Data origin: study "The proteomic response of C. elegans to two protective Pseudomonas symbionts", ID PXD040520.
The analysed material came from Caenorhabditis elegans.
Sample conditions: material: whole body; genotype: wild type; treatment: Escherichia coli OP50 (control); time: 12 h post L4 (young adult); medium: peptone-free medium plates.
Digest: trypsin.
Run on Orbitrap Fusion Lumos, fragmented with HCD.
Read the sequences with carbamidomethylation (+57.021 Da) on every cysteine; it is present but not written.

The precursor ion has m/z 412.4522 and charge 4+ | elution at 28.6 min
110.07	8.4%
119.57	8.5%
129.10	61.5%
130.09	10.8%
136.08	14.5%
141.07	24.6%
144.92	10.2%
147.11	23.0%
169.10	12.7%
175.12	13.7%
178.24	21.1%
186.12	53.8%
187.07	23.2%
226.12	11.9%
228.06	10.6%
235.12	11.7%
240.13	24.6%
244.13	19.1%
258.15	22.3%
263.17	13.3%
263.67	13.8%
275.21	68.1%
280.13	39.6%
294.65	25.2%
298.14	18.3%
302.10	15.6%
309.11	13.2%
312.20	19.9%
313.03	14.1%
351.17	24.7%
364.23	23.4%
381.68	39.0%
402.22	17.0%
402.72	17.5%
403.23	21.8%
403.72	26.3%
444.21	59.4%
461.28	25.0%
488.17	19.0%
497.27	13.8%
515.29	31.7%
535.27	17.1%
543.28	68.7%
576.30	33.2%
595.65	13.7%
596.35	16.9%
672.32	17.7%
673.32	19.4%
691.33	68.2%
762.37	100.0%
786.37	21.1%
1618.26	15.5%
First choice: KEGEVENVADDADKK
Confidence: confident
Precursor mass error: +0.1 ppm | Bonds covered: 11 of 14 | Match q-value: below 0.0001 | Taxon: Caenorhabditis elegans | Measured neutral mass: 1645.780 Da
Peak identities:
- y1, 147.11
- y2, 275.21
- y4, 461.28
- y5, 576.30
- y6, 691.33
- y7, 762.37
- y7(2+), 381.68
- b2, 258.15
- b4, 444.21
- b5, 543.28
- b6, 672.32
- b7, 786.37
- y1-18, 129.10
- y1-17, 130.09
- y6-18, 673.32
- b2-18, 240.13
- b3-17, 298.14
- a5, 515.29
- int(EG), 187.07
- int(DK), 244.13
- int(ADD), 302.10